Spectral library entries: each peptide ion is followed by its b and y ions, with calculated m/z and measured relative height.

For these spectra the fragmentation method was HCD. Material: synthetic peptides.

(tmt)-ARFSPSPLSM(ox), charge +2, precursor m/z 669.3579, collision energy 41
166.053,"67" y1
253.085,"75" y2
301.207,"12" b1
366.169,"4" y3
394.734,"12" b5^2+
438.250,"99" b6^2+
457.308,"21" b2
463.222,"14" y4
486.777,"100" b7^2+
543.319,"83" b8^2+
586.835,"30" b9^2+
604.377,"8" b3
691.409,"34" b4
788.462,"6" b5
875.494,"84" b6
972.546,"11" b7
1085.630,"12" b8
1172.662,"1" b9

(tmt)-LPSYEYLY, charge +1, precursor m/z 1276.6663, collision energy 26
295.165,"1" y2
343.254,"60" b1
440.307,"3" b2
527.339,"11" b3
690.402,"20" b4
819.445,"68" b5
934.419,"55" y7
982.508,"80" b6
1095.592,"100" b7

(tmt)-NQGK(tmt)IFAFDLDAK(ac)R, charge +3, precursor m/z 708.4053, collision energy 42
175.119,"63" y1
344.213,"26" b1
345.224,"9" y2
416.262,"100" y3
443.779,"30" b4^2+
472.272,"13" b2
500.321,"20" b5^2+
529.293,"7" b3
531.289,"8" y4
573.855,"20" b6^2+
609.374,"15" b7^2+
644.373,"47" y5
682.908,"5" b8^2+
740.422,"31" b9^2+
759.400,"7" y6
796.964,"2" b10^2+
826.472,"4" y12^2+
854.477,"17" b11^2+
886.551,"1" b4
889.996,"2" b12^2+
890.501,"3" y13^2+
906.468,"7" y7
975.048,"3" b13^2+
977.505,"10" y8
1124.573,"9" y9
1237.658,"6" y10
1479.836,"1" b9

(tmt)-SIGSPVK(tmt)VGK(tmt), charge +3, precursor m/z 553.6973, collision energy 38
317.202,"73" b1
376.276,"26" y1
430.286,"37" b2
433.297,"87" y2
445.315,"36" y4^2+
487.308,"22" b3
494.850,"4" y5^2+
532.366,"68" y3
543.376,"100" y6^2+
564.363,"77" b7^2+
574.340,"57" b4
586.892,"27" y7^2+
613.897,"33" b8^2+
615.403,"82" y8^2+
642.408,"10" b9^2+
671.945,"43" y9^2+
770.461,"15" b6
889.624,"10" y4
988.692,"2" y5
1085.745,"8" y6
1127.719,"3" b7
1229.798,"3" y8

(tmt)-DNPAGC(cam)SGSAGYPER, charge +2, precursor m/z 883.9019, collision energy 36
175.119,"47" y1
345.197,"100" b1
401.214,"31" y3
459.240,"74" b2
556.293,"11" b3
621.299,"8" y5
627.330,"32" b4
654.786,"7" y13^2+
684.351,"10" b5
779.368,"7" y7
836.390,"8" y8
844.382,"9" b6
923.422,"10" y9
988.436,"6" b8
1075.468,"10" b9
1083.452,"7" y10
1140.474,"41" y11
1146.505,"5" b10
1203.526,"37" b11
1211.511,"20" y12
1308.564,"97" y13
1366.589,"40" b12
1422.607,"53" y14
1592.685,"18" b14

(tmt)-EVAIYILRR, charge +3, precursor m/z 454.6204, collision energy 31
166.114,"2" y2^2+
175.119,"67" y1
222.656,"6" y3^2+
279.198,"10" y4^2+
331.220,"9" y2
359.213,"11" b1
360.729,"18" y5^2+
417.271,"6" y6^2+
444.304,"20" y3
452.790,"4" y7^2+
458.281,"28" b2
502.324,"18" y8^2+
529.318,"100" b3
557.388,"17" y4
594.371,"44" b8^2+
642.402,"76" b4
720.452,"17" y5
805.466,"36" b5
833.536,"3" y6
904.573,"2" y7
918.550,"9" b6
1003.641,"1" y8
1031.634,"4" b7

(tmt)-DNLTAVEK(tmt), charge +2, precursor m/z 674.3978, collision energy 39
345.197,"100" b1
376.276,"79" y1
459.240,"53" b2
505.318,"40" y2
572.324,"32" b3
604.387,"25" y3
673.372,"29" b4
675.424,"28" y4
744.409,"33" b5
776.472,"25" y5
843.477,"19" b6
889.556,"7" y6
972.520,"12" b7
1003.599,"13" y7

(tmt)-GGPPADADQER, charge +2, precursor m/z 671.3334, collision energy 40
175.119,"69" y1
287.192,"21" b1
304.162,"7" y2
344.213,"52" b2
432.220,"100" y3
441.266,"16" b3
451.204,"3" y8^2+
499.731,"6" y9^2+
547.247,"4" y4
609.356,"17" b5
618.284,"95" y5
724.383,"78" b6
733.311,"7" y6
795.420,"11" b7
804.348,"3" y7
901.401,"11" y8
910.447,"42" b8
998.454,"12" y9
1038.505,"7" b9
1055.475,"8" y10
1167.548,"9" b10

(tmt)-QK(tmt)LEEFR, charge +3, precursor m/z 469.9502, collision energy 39
120.081,"22" imm. F
175.119,"45" y1
322.187,"100" y2
358.247,"20" b2^2+
414.789,"21" b3^2+
451.230,"13" y3
479.310,"65" b4^2+
525.811,"13" y6^2+
543.832,"96" b5^2+
580.273,"5" y4
617.366,"20" b6^2+
693.357,"6" y5
1050.615,"1" y6

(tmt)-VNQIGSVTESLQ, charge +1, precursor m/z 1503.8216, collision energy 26
571.340,"29" b3
684.424,"73" b4
741.446,"21" b5
828.478,"31" b6
927.546,"66" b7
1028.594,"30" b8
1157.636,"72" b9
1175.590,"10" y11
1244.668,"47" b10
1357.752,"100" b11